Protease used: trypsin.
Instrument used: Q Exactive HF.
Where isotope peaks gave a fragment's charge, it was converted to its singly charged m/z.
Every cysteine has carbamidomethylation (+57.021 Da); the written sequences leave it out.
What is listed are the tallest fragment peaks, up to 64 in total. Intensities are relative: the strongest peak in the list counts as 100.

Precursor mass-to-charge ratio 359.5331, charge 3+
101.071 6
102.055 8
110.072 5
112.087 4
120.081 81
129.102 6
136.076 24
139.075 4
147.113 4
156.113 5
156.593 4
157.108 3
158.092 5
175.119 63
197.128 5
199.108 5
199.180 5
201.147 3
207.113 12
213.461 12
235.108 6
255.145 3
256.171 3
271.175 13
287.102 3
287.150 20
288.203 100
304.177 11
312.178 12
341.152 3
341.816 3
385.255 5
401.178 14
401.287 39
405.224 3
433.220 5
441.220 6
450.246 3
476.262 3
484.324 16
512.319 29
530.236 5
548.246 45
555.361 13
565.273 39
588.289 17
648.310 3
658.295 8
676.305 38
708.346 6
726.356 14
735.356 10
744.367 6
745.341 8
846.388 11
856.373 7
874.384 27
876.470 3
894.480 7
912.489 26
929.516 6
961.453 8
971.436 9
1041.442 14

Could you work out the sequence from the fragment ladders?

The precursor ion (m/z 359.5331, charge 3+) has a neutral mass of 1075.577 Da.

y series read C-terminus first; origin at water plus a proton (19.018):
y1 175.119: +156.101 = R
y2 288.203: +113.084 = L/I
y3 401.287: +113.084 = L/I
y(n) 929.516: +528.229 = an unresolved gap
Subtract the last y ion from the whole peptide (MH+): 147.07 = F

The b ions, taken from the N-terminus, build up from a proton (1.007):
b2 304.177: +303.170 = maybe F + R; order not shown
b3 433.220: +129.043 = E
b4 548.246: +115.026 = D
b5 676.305: +128.059 = Q
MH+ less water exceeds the last b ion by 382.27, corresponding to an unresolved gap

Across the two ladders, b 304.177 to the complement of y 929.516: 156.10 = R

It matches FREDQIIR, which is 1075.577 Da by calculation. Telling L from I takes more than these masses.

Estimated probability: 99%
Ion assignments: Imm-Q = 101.07 | Imm-E = 102.06 | Imm-R-17 = 112.09 | Imm-F = 120.08 | y1-18 = 157.11 | y1-17 = 158.09 | y1 = 175.12 | y3^2 = 201.15 | y2-17 = 271.18 | b2-17 = 287.15 | y2 = 288.20 | b2 = 304.18 | internal-RED = 401.18 | y3 = 401.29 | a3 = 405.22 | b3 = 433.22 | y4-17 = 512.32 | b4-18 = 530.24 | b4 = 548.25 | a5 = 648.31 | b5-18 = 658.30 | b5 = 676.31 | y7-17 = 912.49 | y7 = 929.52